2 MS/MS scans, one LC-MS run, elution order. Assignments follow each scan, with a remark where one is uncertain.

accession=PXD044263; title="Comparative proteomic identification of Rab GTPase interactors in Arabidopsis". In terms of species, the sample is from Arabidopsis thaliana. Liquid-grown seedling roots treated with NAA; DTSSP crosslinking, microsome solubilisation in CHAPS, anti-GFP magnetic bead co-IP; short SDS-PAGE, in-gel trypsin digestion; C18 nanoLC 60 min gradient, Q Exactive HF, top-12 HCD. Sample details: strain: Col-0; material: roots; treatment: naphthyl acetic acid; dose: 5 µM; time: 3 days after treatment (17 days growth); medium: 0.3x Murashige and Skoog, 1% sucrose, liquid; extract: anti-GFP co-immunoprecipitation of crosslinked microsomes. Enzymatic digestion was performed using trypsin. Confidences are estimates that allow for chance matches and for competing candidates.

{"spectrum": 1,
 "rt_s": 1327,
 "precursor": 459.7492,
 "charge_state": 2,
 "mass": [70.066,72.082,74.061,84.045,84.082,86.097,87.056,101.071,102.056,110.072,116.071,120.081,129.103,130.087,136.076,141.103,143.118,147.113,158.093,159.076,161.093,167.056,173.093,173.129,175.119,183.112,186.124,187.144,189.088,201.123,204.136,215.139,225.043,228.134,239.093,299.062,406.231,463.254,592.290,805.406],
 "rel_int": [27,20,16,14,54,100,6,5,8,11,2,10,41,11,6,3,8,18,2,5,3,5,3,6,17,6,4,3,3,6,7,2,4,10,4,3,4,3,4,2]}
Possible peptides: unassigned
Observed mass: 917.484 Da

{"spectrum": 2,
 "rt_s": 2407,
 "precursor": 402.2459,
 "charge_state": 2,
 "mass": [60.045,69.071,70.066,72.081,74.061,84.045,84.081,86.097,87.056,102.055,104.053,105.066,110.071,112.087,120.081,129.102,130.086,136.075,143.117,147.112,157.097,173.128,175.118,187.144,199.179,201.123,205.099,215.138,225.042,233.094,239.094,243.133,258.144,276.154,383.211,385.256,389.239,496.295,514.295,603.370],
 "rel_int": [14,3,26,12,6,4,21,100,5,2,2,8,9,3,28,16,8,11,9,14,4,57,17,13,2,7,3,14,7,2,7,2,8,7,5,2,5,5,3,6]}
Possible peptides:
- SLTLLEK	70%
- other	30%
Observed mass: 802.477 Da
Assignments: 147.11 y1, 276.15 y2, 389.24 y3, 603.37 y5, 201.12 b2, 129.10 y1-H2O, 130.09 y1-NH3, 258.14 y2-H2O, 60.05 a1, 173.13 a2, 187.14 LT-CO internal, 215.14 LT internal, 243.13 LE internal, 74.06 imm(T), 84.05 imm(E-H2O), 84.08 imm(K-NH3), 86.10 imm(L/I), 102.06 imm(E)